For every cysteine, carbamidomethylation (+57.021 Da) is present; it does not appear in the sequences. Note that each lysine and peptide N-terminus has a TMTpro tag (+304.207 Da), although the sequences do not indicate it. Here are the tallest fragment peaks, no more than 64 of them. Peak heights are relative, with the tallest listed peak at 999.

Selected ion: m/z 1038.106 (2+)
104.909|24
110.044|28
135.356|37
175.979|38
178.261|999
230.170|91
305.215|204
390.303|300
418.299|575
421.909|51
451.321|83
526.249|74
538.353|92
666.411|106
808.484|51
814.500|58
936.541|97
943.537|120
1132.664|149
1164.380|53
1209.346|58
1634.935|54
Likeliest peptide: LPGELEPVQAAQSK
Certainty: 99%
Explained intensity: 57%
Observed mass: 2074.197 Da
Marked peaks: 305.215 -> whole tag | 390.303 -> a1 | 418.299 -> b1 | 451.321 -> y1 | 526.249 -> PGELE internal | 538.353 -> y2 | 666.411 -> y3 | 808.484 -> y5 | 814.500 -> b5 | 936.541 -> y6 | 943.537 -> b6 | 1132.664 -> y8

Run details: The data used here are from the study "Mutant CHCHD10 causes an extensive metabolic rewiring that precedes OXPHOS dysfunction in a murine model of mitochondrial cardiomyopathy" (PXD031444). Sample origin: Mus musculus. Digest: trypsin. Measured on Orbitrap Fusion Lumos (HCD).